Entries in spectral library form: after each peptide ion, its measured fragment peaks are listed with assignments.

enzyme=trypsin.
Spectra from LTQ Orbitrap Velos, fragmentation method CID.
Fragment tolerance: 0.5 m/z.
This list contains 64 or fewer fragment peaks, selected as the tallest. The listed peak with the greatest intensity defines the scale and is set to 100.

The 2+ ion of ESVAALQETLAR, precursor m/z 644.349
246.05(16) <y2>;253.06(10);298.11(11) <b3-H2O>;359.21(19) <y3 or a4>;363.11(19);369.15(27) <b4-H2O>;387.18(6) <b4>;391.22(17)
402.25(22);424.24(7);440.18(50) <b5-H2O>;458.36(7) <b5>;460.21(22) <y4>;486.88(11) <y9^2+>;489.41(15);536.36(25) <y10^2+>
553.32(33) <b6-H2O>;554.37(7) <b6-H2O isotope>;564.72(7);571.41(14);589.35(39) <y5>;602.19(22);625.53(17);626.46(39)
627.32(8);632.51(13);634.73(24);635.56(43) <precursor-H2O^2+>;681.50(11);699.40(16) <b7>;715.47(13);716.68(10)
717.44(99) <y6>;718.46(14) <y6 isotope>;760.54(11);761.43(7);780.34(9);810.42(11) <b8-H2O>;811.42(7);814.87(8)
815.61(8);828.49(15) <b8>;830.47(100) <y7>;831.45(12) <y7 isotope>;849.67(7);867.50(9);880.39(9);885.59(10)
898.34(22);901.60(59) <y8>;902.50(10) <y8 isotope>;908.50(60);911.47(8) <b9-H2O>;929.49(8) <b9>;972.61(43) <y9>;973.64(6) <y9 isotope>
1006.51(11);1019.61(15);1024.56(7) <b10-H2O>;1029.68(7);1036.54(20);1042.59(12) <b10>;1095.66(10) <b11-H2O>;1151.57(23)
Match confidence: 0.99